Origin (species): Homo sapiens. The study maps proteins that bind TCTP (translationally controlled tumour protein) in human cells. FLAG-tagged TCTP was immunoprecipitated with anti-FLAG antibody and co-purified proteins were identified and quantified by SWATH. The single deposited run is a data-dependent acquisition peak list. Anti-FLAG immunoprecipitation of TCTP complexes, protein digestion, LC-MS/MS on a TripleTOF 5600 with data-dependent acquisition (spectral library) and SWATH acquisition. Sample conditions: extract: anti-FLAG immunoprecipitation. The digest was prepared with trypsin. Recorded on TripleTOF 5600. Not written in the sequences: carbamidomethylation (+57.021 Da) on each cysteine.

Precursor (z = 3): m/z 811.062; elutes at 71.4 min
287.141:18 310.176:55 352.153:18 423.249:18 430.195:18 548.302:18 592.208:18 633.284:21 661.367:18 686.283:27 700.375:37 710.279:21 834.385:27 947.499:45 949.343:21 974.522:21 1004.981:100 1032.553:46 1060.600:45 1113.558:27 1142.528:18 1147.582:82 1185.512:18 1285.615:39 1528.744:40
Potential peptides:
- (ac)-MIIYRDLISHDEMFSDIYK | probable
PTMs: acetylation on the N-terminus; Molecular formula: C110H167N25O33S2; Matched intensity: 37%; Backbone bonds with an ion: 6 of 18; From protein: Translationally-controlled tumor protein (TPT1, P13693); Position in protein: 1-19; Protein's organism: Homo sapiens; Order not fixed by the main ion series: M1-I2, I3-L7, S9-E12, M13-D16, Y18-K19
Peak labels:
287.141  b_2
310.176  y_2
947.499  b_7
1004.981  b_16^2
1060.600  b_8
1528.744  b_12